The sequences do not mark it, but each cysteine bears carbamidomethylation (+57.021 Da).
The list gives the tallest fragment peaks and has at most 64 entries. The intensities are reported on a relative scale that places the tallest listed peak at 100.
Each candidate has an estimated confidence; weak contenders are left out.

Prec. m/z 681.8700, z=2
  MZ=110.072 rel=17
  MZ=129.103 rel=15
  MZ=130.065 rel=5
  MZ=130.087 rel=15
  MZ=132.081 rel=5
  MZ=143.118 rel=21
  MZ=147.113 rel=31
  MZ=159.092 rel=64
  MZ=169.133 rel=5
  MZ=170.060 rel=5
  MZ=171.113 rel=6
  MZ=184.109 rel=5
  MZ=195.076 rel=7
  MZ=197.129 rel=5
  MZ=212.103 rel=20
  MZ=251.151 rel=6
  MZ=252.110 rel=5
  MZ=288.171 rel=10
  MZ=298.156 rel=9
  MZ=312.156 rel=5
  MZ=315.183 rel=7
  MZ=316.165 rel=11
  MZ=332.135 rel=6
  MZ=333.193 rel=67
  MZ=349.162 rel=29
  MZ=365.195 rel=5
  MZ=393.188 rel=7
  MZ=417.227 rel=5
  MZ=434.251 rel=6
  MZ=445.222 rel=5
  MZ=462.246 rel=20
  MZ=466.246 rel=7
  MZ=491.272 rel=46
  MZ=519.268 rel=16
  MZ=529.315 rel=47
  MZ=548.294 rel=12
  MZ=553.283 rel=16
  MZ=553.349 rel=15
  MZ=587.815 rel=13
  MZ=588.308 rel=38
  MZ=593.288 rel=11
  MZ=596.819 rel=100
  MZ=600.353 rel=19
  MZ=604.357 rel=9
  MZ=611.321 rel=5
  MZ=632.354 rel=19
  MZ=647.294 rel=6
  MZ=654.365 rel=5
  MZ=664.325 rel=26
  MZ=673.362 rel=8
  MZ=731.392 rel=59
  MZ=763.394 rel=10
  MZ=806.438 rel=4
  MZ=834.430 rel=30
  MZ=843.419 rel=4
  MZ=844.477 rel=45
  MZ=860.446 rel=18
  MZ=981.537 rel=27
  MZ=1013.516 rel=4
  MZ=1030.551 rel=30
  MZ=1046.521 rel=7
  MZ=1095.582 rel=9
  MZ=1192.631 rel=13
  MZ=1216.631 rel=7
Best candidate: GLPNHIMAPVWK (confident, 99%)
Modified residues: none; Molecular formula: C64H99N17O14S; Theoretical neutral mass: 1361.7278 Da; Explained intensity: 85%; Backbone bonds with an ion: 10 of 11; Organism: Homo sapiens
Marked peaks:
  MZ=110.072 rel=17 ann=H immonium
  MZ=129.103 rel=15 ann=y1-18
  MZ=130.065 rel=5 ann=none
  MZ=130.087 rel=15 ann=y1-17
  MZ=132.081 rel=5 ann=none
  MZ=143.118 rel=21 ann=a2
  MZ=147.113 rel=31 ann=y1
  MZ=159.092 rel=64 ann=W immonium
  MZ=169.133 rel=5 ann=internal PV-28
  MZ=170.060 rel=5 ann=none
  MZ=171.113 rel=6 ann=b2
  MZ=184.109 rel=5 ann=internal PN-28
  MZ=195.076 rel=7 ann=none
  MZ=197.129 rel=5 ann=internal PV
  MZ=212.103 rel=20 ann=internal PN
  MZ=251.151 rel=6 ann=internal HI
  MZ=252.110 rel=5 ann=internal NH
  MZ=288.171 rel=10 ann=none
  MZ=298.156 rel=9 ann=none
  MZ=312.156 rel=5 ann=none
  MZ=315.183 rel=7 ann=y2-18
  MZ=316.165 rel=11 ann=y2-17
  MZ=332.135 rel=6 ann=none
  MZ=333.193 rel=67 ann=y2
  MZ=349.162 rel=29 ann=internal PNH
  MZ=365.195 rel=5 ann=internal NHI
  MZ=393.188 rel=7 ann=none
  MZ=417.227 rel=5 ann=none
  MZ=434.251 rel=6 ann=none
  MZ=445.222 rel=5 ann=none
  MZ=462.246 rel=20 ann=internal LPNH
  MZ=466.246 rel=7 ann=b9^2+
  MZ=491.272 rel=46 ann=y8^2+
  MZ=519.268 rel=16 ann=b5
  MZ=529.315 rel=47 ann=y4
  MZ=548.294 rel=12 ann=y9^2+
  MZ=553.283 rel=16 ann=none
  MZ=553.349 rel=15 ann=none
  MZ=587.815 rel=13 ann=none
  MZ=588.308 rel=38 ann=y10-17^2+
  MZ=593.288 rel=11 ann=internal PNHIM
  MZ=596.819 rel=100 ann=y10^2+
  MZ=600.353 rel=19 ann=y5
  MZ=604.357 rel=9 ann=a6
  MZ=611.321 rel=5 ann=none
  MZ=632.354 rel=19 ann=b6
  MZ=647.294 rel=6 ann=none
  MZ=654.365 rel=5 ann=none
  MZ=664.325 rel=26 ann=internal PNHIMA
  MZ=673.362 rel=8 ann=precursor-17^2+
  MZ=731.392 rel=59 ann=y6
  MZ=763.394 rel=10 ann=b7
  MZ=806.438 rel=4 ann=a8
  MZ=834.430 rel=30 ann=b8
  MZ=843.419 rel=4 ann=none
  MZ=844.477 rel=45 ann=y7
  MZ=860.446 rel=18 ann=none
  MZ=981.537 rel=27 ann=y8
  MZ=1013.516 rel=4 ann=none
  MZ=1030.551 rel=30 ann=b10
  MZ=1046.521 rel=7 ann=none
  MZ=1095.582 rel=9 ann=y9
  MZ=1192.631 rel=13 ann=y10
  MZ=1216.631 rel=7 ann=b11

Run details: The sample comes from Homo sapiens. Peptides were fragmented with HCD.